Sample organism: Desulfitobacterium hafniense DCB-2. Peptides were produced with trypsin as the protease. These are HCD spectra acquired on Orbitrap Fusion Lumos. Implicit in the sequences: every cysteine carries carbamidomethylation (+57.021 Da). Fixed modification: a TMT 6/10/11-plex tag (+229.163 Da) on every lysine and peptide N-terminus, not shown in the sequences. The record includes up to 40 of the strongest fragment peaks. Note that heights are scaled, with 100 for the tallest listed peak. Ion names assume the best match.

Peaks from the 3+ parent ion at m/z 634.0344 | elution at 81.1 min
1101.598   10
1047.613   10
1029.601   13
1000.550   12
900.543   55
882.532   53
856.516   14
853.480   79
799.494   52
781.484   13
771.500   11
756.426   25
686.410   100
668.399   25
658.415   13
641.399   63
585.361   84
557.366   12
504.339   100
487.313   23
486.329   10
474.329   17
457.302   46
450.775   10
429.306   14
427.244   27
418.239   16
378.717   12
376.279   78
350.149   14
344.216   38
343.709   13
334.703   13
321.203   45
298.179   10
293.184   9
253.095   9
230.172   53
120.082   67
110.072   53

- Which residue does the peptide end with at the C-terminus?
  K, lysine.

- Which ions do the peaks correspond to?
  376.279 (y1), 504.339 (y2), 641.399 (y3), 321.203 (y3^2+), 756.426 (y4), 378.717 (y4^2+), 853.480 (y5), 427.244 (y5^2+), 1000.550 (y6), 1101.598 (y7), 344.216 (b1), 457.302 (b2), 585.361 (b3), 686.410 (b4), 799.494 (b5), 900.543 (b6), 1047.613 (b7), 486.329 (y2-H2O), 487.313 (y2-NH3), 418.239 (y5-H2O^2+), 668.399 (b4-H2O), 781.484 (b5-H2O), 882.532 (b6-H2O), 1029.601 (b7-H2O), 429.306 (a2), 557.366 (a3), 658.415 (a4), 771.500 (a5), 253.095 (DH internal), 350.149 (PDH internal), 110.072 (immonium H), 120.082 (immonium F), 230.172 (whole tag)

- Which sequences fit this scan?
  NLQTLTFPDHQK (very high, 99%)

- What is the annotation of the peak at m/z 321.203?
  At m/z 321.203 the ion is y3^2+, which denotes the last 3 residues (HQK), charge 2+.

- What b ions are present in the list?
  b1, b2, b3, b4, b5, b6 and b7.